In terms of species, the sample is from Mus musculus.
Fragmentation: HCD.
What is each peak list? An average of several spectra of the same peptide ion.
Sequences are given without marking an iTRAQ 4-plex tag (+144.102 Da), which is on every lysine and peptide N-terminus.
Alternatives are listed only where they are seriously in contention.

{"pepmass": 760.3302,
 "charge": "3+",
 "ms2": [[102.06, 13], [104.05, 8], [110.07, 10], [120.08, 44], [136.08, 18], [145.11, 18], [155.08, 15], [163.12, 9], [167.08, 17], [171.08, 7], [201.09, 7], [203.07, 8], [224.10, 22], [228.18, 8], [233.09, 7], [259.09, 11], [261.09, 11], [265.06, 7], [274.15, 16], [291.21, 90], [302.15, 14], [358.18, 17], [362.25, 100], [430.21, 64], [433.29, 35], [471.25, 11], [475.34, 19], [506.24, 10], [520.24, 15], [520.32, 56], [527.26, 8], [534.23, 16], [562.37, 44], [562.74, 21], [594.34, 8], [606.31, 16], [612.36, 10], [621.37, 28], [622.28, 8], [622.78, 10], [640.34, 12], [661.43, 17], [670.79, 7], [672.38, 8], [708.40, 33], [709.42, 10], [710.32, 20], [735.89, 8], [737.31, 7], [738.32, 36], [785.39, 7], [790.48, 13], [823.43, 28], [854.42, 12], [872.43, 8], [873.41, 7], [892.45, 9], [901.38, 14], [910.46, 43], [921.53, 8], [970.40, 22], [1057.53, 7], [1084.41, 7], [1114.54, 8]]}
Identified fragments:
mz,ion
102.06,immonium E
120.08,immonium F
136.08,immonium Y
145.11,cleaved tag
155.08,internal PG
203.07,internal SD
265.06,internal S(+79.97)P
274.15,b1
291.21,y1
302.15,internal PGF
362.25,y2
430.21,b3-H3PO4
433.29,y3
520.32,y4
527.26,b4-H3PO4
606.31,y11 2+
621.37,y5
640.34,b5-H3PO4
708.40,y6
710.32,a5
738.32,b5
823.43,y7
892.45,y8-H2O
901.38,b6
910.46,y8
970.40,b7-H3PO4
1057.53,y9
1114.54,y10
Sequences that fit:
1. ESS(+79.97)PLYS(+79.97)PGFSDSTSAAK 85%
2. ES(+79.97)SPLYS(+79.97)PGFSDSTSAAK 15%
Modified residues: phosphorylation on S3 and phosphorylation on S7; Elemental formula: C87[13C]6H145N21[15N]2O39P2; Calculated mass: 2277.9687 Da; Source protein: Microtubule-associated protein 1B (Map1b, P14873); Position in protein: 1787-1804; Organism: Mus musculus; Order not shown by the fragments: S2-L5